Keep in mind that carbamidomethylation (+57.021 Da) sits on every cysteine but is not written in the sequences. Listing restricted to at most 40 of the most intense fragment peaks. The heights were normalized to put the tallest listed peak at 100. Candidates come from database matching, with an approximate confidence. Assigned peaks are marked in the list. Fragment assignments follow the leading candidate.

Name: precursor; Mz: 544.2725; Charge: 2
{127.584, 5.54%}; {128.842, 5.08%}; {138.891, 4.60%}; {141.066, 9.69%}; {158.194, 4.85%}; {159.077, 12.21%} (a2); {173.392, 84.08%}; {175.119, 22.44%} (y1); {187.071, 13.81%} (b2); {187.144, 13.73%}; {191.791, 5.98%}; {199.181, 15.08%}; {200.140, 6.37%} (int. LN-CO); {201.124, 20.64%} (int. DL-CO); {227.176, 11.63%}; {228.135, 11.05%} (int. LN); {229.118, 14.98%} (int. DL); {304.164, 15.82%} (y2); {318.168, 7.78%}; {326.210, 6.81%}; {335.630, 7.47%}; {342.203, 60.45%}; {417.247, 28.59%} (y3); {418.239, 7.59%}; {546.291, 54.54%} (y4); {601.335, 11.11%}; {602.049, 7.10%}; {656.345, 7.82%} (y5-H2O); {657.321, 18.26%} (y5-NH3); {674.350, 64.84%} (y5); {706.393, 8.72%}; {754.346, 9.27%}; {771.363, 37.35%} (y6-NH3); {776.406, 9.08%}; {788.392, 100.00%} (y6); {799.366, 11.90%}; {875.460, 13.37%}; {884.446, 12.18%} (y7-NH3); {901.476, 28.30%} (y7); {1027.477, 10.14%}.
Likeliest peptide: ADLNQELER
P(correct): 0.99
Alternatives: none close
Modified residues: none; Formula: C44H74N14O18; Theoretical neutral mass: 1086.5306 Da; Precursor error: -0.1 ppm; Intensity explained: 59%; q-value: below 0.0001; Protein match: Uncharacterized protein (FEAC_09580, A0A0D8FVX7); Position in protein: 67-75; Protein's organism: Ferrimicrobium acidiphilum

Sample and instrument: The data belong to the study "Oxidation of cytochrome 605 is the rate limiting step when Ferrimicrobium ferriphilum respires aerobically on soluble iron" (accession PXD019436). The biological source of the sample is Ferrimicrobium acidiphilum DSM 19497. Sample conditions: run type: fraction series; strain: DSM 19497; material: cells; fraction: basic reverse phase fraction 01. The digesting enzyme was trypsin. Setup: Orbitrap Fusion, HCD.